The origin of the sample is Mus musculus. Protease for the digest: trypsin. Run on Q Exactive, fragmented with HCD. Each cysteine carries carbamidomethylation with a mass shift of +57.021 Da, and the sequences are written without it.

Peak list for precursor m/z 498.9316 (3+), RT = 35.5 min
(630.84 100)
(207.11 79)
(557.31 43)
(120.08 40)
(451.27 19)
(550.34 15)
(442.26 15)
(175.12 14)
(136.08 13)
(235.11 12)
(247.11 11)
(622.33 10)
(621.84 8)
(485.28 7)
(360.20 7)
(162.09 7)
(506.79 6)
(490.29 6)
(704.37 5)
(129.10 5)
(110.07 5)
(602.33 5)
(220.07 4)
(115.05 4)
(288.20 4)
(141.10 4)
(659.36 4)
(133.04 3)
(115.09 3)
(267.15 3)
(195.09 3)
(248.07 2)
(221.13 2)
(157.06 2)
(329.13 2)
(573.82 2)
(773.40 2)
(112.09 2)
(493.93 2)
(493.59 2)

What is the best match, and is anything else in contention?
SFFTEK(+114.04)RPVNR
Estimated probability: 99%

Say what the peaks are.
112.09 [R-NH3 immonium], 120.08 [F immonium], 175.12 [y1+], 207.11 [a2+], 235.11 [b2+], 442.26 [y6++], 485.28 [y4+], 506.79 [y7++], 557.31 [y8++], 621.84 [y9-H2O++], 622.33 [y9-NH3++], 630.84 [y9++], 704.37 [y10++]

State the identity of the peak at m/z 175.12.
The peak at m/z 175.12 is assigned to y1+, which represents the last residue (R), charge 1+.